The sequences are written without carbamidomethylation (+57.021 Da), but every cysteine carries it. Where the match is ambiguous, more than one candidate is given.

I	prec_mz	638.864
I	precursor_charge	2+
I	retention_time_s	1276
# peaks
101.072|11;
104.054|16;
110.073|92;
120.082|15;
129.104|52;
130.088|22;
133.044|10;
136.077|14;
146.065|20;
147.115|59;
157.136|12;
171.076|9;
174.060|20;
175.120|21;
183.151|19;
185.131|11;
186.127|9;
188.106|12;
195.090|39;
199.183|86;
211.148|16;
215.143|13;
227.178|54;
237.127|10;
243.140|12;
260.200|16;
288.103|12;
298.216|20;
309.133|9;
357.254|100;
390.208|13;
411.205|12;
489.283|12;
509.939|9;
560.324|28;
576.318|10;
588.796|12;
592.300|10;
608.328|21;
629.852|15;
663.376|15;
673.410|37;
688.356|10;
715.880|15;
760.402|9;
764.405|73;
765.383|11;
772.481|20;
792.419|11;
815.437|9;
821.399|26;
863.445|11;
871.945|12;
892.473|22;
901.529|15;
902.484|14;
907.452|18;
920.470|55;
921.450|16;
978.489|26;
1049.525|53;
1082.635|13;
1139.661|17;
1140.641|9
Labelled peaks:
y1	147.12
y2	260.20
y3	357.25
y12	1082.64
y13	1139.66
b2	195.09
b4	309.13
b10	821.40
b10^2	411.21
b11	920.47
y1-H2O	129.10
y1-NH3	130.09
a11	892.47
precursor-H2O^2	629.85
H immonium	110.07
Proposed peptides: {"HGGGPSVTAGVPLK": "99%"}
Mods: none
Elemental formula: C56H93N17O17
Intensity explained: 37%
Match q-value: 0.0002
Protein: Monofunctional C1-tetrahydrofolate synthase, mitochondrial (MTHFD1L, Q6UB35)
Position in protein: 750-763
Specificity: one end was not made by the enzyme

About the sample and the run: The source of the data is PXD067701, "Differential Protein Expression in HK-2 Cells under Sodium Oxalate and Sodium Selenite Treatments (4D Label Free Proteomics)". Organism(s): Homo sapiens. The sample: strain: HK-2; material: cells. The protease here was trypsin. Fragmentation was carried out by HCD, with Q Exactive as the instrument.